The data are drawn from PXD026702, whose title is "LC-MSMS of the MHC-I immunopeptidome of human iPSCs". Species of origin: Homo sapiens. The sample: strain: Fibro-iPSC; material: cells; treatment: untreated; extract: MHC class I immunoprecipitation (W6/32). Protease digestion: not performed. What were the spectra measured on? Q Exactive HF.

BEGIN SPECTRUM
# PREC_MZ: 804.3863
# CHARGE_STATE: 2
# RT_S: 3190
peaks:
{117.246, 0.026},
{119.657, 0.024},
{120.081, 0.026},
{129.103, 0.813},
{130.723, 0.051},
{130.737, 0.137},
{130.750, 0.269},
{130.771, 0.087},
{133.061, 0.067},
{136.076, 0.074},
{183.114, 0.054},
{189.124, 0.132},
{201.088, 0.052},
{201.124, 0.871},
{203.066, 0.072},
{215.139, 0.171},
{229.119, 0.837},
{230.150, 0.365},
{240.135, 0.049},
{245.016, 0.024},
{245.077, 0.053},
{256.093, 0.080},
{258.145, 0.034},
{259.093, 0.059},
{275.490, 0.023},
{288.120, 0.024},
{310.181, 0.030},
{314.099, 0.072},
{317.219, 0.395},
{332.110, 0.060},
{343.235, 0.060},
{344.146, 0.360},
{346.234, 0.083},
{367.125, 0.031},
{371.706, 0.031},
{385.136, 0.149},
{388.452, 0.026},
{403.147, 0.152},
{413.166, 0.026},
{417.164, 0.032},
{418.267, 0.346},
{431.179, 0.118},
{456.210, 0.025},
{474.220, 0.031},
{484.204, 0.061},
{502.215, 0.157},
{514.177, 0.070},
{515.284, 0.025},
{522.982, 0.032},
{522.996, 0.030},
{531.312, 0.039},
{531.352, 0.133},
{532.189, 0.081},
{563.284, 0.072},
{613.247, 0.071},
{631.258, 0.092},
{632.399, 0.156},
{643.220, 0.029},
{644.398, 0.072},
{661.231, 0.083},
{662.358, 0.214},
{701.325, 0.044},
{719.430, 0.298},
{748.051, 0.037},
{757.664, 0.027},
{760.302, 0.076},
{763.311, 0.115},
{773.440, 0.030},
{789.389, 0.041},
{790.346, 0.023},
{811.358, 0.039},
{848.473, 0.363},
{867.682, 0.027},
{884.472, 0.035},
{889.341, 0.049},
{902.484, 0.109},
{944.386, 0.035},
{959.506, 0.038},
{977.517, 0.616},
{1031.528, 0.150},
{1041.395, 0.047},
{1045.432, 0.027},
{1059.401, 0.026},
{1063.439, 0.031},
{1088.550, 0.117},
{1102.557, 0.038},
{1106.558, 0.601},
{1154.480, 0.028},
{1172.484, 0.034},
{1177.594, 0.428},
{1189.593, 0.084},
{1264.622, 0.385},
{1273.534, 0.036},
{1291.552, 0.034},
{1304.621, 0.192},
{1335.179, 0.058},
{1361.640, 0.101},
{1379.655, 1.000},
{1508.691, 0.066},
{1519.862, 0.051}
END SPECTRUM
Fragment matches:
y2 189.124
int. AE 201.088
a2 201.124
int. DS 203.066
int. TL 215.139
b2 229.119
int. TK 230.150
int. ED 245.077
int. EE 259.093
int. SAE 288.120
int. EDS-H2O 314.099
y3 317.219
int. EDS 332.110
int. LTK 343.235
b3 344.146
int. EDSA 403.147
b4-H2O 413.166
int. SAEE 417.164
y4 418.267
b4 431.179
a5 474.220
b5-H2O 484.204
b5 502.215
y5 531.352
b6-H2O 613.247
b6 631.258
y6 632.399
b13-H2O++ 701.325
y7 719.430
b7 760.302
y8 848.473
b8 889.341
y9-H2O 959.506
y9 977.517
y10-H2O 1088.550
y10 1106.558
y11 1177.594
y12 1264.622
b12-H2O 1273.534
b12 1291.552
y13-H2O 1361.640
y13 1379.655
y14 1508.691
Peptide call: VEDSAEEESTLTKLG
Certainty: very strong
Precursor error: +0.4 ppm
Backbone bonds with an ion: 13 of 14
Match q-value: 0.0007
Organism: Homo sapiens
Measured neutral mass: 1606.758 Da